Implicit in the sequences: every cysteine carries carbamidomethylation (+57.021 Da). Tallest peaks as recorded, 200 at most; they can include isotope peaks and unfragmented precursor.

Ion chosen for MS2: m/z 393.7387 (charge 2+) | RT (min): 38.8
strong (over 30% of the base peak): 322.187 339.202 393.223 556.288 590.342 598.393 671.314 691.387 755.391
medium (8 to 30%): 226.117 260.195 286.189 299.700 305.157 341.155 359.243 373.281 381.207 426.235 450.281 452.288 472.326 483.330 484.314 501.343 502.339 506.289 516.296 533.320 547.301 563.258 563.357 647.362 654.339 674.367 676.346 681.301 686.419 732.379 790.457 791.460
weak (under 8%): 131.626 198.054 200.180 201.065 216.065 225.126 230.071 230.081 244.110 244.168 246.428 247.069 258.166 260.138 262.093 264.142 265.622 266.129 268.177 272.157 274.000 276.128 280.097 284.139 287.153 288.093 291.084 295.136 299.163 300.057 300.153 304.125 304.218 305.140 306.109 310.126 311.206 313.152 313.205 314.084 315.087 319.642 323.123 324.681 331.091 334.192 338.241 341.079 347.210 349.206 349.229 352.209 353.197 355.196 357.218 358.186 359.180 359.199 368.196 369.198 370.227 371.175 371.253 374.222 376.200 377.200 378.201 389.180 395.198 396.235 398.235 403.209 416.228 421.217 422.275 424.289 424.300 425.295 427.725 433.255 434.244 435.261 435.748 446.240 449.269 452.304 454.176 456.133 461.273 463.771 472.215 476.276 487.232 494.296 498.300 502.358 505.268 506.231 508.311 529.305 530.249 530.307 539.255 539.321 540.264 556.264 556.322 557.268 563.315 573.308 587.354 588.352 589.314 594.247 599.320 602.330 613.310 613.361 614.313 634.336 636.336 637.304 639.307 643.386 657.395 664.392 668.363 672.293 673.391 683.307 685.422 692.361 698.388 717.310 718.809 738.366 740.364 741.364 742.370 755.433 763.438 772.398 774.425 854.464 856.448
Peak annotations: 260.195 y2 +LK, 373.281 y3 +L, 501.343 y4 +Q, 598.393 y5 +P, 299.700 y5++, 685.422 y6 +S, 483.330 y4-H2O, 484.314 y4-NH3
Proposed sequence: TSPQLLK
Reliability: high
Precursor error: -2.4 ppm
Bonds covered: 5 of 6
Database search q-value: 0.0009
From protein: Dihydroorotate dehydrogenase (quinone), mitochondrial (ura3, P32747)
Protein positions: 198-204
Organism: Schizosaccharomyces pombe
Precursor neutral mass: 785.463 Da
Residues the ladder does not order: L6-K7

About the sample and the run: The sample material stems from Schizosaccharomyces pombe 927. Recorded for this sample: material: mitochondria; extract: anti-cMyc immunoprecipitate. The digesting enzyme was trypsin. The data come from timsTOF Pro.